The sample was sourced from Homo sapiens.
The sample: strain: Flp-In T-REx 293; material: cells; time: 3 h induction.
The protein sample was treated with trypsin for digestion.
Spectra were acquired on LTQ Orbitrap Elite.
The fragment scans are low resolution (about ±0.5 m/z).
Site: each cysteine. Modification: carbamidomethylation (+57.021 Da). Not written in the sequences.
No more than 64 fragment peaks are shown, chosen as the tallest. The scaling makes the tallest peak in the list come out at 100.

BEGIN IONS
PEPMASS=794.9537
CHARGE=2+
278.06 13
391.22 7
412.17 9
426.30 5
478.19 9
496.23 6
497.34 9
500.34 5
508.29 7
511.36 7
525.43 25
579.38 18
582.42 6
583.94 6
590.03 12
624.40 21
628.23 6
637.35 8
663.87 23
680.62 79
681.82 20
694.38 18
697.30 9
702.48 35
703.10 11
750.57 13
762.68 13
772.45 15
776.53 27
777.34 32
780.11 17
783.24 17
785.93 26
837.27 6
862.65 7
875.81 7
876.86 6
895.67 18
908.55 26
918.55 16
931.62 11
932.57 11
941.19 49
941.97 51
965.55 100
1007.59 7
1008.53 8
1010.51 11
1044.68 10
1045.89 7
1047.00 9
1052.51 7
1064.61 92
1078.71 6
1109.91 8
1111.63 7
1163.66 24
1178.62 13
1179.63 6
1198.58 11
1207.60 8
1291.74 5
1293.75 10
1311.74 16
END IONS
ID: ILAQVVGDVDTSLPR[+6.0201]
ID confidence: 0.99
Mods: a heavy SILAC label on R15; Formula: C63[13C]6H119N19O23; Calculated monoisotopic mass: 1587.8928 Da; Mass error: +0.1 ppm; Cleavages seen: 10 of 14; Protein: 116 kDa U5 small nuclear ribonucleoprotein component (EFTUD2, Q15029); Position in protein: 380-394; Organism: Homo sapiens; Neutral mass: 1587.893 Da
Identified fragments:
391.22,y3
579.38,y5
694.38,y6
908.55,y8
965.55,y9
1064.61,y10
1163.66,y11
582.42,y11^2
1291.74,y12
426.30,b4
525.43,b5
624.40,b6
895.67,b9
1010.51,b10
1111.63,b11
1198.58,b12
1311.74,b13
776.53,y7-NH3
637.35,y12-H2O^2
508.29,b5-NH3
1293.75,b13-H2O
497.34,a5
785.93,precursor-H2O^2